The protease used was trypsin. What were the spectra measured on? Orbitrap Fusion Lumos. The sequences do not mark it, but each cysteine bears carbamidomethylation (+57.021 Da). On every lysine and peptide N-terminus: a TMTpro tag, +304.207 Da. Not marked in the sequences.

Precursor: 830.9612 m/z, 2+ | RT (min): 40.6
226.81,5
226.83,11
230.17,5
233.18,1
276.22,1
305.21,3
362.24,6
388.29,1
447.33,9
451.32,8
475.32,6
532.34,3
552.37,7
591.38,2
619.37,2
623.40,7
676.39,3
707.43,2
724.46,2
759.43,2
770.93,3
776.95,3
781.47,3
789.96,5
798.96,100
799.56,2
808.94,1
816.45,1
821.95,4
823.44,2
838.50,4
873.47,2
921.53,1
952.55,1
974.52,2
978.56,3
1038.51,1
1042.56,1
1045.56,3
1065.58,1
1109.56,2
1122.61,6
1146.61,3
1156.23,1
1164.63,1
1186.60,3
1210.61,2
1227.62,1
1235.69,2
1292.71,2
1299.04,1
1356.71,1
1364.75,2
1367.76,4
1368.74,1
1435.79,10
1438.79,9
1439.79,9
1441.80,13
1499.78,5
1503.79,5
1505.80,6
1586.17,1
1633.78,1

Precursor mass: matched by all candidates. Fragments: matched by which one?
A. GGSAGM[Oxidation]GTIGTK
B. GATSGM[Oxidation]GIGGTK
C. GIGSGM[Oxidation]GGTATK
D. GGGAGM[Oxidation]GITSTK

C. Matches among the b and y ions: 5 for A, 5 for B, 17 for C and 5 for D.

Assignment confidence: very high
Peaks accounted for:
y1	451.32
y2	552.37
y3	623.40
y4	724.46
y5	781.47
y6	838.50
y8	1042.56
y10	1186.60
b1	362.24
b2	475.32
b3	532.34
b4	619.37
b5	676.39
b6	823.44
b9	1038.51
b10	1109.56
b11	1210.61
y4-NH3	707.43
y7-CH4SO	921.53
y8-CH4SO	978.56
y9-CH4SO	1065.58
y10-CH4SO	1122.61
y11-CH4SO	1235.69
b6-CH4SO	759.43
b7-CH4SO	816.45
b8-CH4SO	873.47
b9-CH4SO	974.52
b10-CH4SO	1045.56
b11-CH4SO	1146.61
a2	447.33
a4	591.38
p-CH4SO++	798.96
p-H2O++	821.95
intact tag	305.21